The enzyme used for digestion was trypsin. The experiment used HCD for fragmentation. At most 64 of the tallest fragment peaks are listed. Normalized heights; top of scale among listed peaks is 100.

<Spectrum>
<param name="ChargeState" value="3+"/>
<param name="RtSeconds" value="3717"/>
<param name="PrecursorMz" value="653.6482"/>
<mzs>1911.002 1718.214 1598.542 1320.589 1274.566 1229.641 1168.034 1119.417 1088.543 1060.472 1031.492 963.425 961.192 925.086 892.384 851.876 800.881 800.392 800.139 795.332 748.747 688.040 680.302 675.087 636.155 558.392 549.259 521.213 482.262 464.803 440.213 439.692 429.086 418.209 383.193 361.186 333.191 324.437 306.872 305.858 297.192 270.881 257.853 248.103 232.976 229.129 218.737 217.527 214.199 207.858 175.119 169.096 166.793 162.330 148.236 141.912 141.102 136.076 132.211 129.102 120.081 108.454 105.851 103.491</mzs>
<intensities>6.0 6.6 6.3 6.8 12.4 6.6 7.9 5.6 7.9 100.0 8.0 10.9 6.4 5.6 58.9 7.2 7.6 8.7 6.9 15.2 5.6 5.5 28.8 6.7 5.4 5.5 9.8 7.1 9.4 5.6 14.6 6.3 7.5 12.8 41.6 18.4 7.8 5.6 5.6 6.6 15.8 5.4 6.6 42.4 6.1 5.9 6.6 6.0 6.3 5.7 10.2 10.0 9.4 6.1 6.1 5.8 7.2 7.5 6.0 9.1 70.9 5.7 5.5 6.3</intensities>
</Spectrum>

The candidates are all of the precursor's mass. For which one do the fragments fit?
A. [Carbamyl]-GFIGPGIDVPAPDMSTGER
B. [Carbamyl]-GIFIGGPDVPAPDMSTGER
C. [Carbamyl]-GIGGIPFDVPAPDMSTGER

Answer: A
Count the b and y ions that match: 12 for A, 10 for B and 10 for C.

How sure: 99%
Peak annotations: 120.081 is imm F, 141.102 is int(PA-28), 169.096 is int(PA), 175.119 is y1, 248.103 is b2, 333.191 is a3, 361.186 is b3, 383.193 is int(PGID), 418.209 is b4, 482.262 is int(PGIDV), 549.259 is y5, 680.302 is y6, 795.332 is y7, 800.392 is b8, 892.384 is y8, 963.425 is y9, 1060.472 is y10, 1274.566 is y12